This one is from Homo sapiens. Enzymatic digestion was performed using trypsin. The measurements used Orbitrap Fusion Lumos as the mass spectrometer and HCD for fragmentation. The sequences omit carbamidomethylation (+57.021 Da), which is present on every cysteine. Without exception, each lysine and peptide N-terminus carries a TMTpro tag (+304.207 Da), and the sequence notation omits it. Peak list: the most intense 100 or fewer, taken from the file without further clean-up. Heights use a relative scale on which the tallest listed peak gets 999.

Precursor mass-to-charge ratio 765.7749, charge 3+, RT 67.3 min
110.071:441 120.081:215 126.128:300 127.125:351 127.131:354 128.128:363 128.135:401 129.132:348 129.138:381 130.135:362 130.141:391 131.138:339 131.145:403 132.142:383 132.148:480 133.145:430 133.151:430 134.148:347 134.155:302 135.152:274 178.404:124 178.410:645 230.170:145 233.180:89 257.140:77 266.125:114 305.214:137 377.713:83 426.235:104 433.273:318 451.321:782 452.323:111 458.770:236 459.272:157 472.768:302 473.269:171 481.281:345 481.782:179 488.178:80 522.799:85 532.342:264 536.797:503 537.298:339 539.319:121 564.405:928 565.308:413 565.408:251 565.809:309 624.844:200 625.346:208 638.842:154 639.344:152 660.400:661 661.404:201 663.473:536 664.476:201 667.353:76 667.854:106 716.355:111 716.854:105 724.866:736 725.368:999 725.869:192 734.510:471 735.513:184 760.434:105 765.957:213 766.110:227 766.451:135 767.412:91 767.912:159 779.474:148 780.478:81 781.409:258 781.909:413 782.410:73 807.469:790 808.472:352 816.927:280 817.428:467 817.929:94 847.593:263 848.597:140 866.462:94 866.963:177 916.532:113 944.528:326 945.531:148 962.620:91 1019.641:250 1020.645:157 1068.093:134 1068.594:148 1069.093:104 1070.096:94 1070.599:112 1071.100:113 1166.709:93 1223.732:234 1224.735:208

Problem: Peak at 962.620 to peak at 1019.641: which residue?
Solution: A residue mass of 57.021, that of glycine (G), matches the observed gap of 57.021.

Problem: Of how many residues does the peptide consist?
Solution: Length: 15 residues.

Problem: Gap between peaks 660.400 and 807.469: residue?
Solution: With a residue mass of 147.068, phenylalanine (F) matches the gap of 147.069.

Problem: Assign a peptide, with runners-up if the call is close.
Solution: {"QVQFHQGFGDLAVLK": 0.99}

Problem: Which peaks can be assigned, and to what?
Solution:
  110.071 immonium H
  120.081 immonium F
  126.128 reporter
  127.125 reporter
  127.131 reporter
  128.128 reporter
  128.135 reporter
  129.132 reporter
  129.138 reporter
  130.135 reporter
  130.141 reporter
  131.138 reporter
  131.145 reporter
  132.142 reporter
  132.148 reporter
  133.145 reporter
  133.151 reporter
  134.148 reporter
  134.155 reporter
  135.152 reporter
  266.125 internal HQ
  305.214 whole tag
  433.273 b1
  451.321 y1
  452.323 y1 M+1
  472.768 b5++
  473.269 b5++ M+1
  532.342 b2
  536.797 b6++
  537.298 b6++ M+1
  564.405 y2
  565.308 b7++
  565.408 y2 M+1
  565.809 b7++ M+1
  638.842 b8++
  639.344 b8++ M+1
  660.400 b3
  661.404 b3 M+1
  663.473 y3
  664.476 y3 M+1
  667.353 b9++
  667.854 b9++ M+1
  716.355 b10-NH3++
  716.854 b10-NH3++ M+1
  724.866 b10++
  725.368 b10++ M+1
  725.869 b10++ M+2
  734.510 y4
  735.513 y4 M+1
  779.474 a4
  780.478 a4 M+1
  781.409 b11++
  781.909 b11++ M+1
  782.410 b11++ M+2
  807.469 b4
  808.472 b4 M+1
  816.927 b12++
  817.428 b12++ M+1
  817.929 b12++ M+2
  847.593 y5
  848.597 y5 M+1
  866.462 b13++
  866.963 b13++ M+1
  916.532 a5
  944.528 b5
  945.531 b5 M+1
  962.620 y6
  1019.641 y7
  1020.645 y7 M+1
  1166.709 y8
  1223.732 y9
  1224.735 y9 M+1

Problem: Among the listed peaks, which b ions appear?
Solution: b1, b2, b3, b4, b5, b6, b7, b8, b9, b10, b11, b12 and b13.

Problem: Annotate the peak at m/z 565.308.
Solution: m/z 565.308, ion b7++, the first 7 residues (QVQFHQG), charge 2+.